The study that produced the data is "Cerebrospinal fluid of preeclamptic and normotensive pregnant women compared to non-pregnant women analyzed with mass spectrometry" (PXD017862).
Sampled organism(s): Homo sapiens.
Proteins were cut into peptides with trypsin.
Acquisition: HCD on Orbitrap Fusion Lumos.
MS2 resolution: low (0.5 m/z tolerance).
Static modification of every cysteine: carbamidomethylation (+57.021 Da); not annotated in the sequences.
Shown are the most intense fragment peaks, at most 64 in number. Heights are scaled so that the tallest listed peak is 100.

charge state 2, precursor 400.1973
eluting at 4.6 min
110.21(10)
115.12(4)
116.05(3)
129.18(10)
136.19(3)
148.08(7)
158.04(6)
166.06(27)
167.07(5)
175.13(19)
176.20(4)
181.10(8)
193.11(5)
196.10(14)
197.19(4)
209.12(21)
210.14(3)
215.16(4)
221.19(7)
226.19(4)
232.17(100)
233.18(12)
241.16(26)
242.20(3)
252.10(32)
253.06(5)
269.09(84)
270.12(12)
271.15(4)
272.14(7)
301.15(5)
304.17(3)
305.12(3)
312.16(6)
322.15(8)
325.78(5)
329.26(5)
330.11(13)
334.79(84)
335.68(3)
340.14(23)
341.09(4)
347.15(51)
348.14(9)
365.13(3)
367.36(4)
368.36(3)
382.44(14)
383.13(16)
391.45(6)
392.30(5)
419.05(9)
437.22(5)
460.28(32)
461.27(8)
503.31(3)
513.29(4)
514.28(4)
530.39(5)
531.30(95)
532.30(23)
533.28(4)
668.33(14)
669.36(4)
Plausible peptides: {"MHAIN(+0.98)GR": "good, 90%"}
Calculated monoisotopic mass: 798.3807 Da
Precursor error: -0.8 ppm
Share of listed intensity explained: 65%
Bond coverage: 6 of 6
Protein: Ceruloplasmin (CP, P00450)
Species: Homo sapiens
Precursor neutral mass: 798.380 Da
Fragment ions:
175.13  y1
232.17  y2
347.15  y3
460.28  y4
531.30  y5
668.33  y6
334.79  y6 2+
269.09  b2
340.14  b3
215.16  y2-NH3
330.11  y3-NH3
513.29  y5-H2O
514.28  y5-NH3
322.15  b3-H2O
241.16  a2
312.16  a3
110.21  Imm-H
461.27  y4 M+1
532.30  y5 M+1
669.36  y6 M+1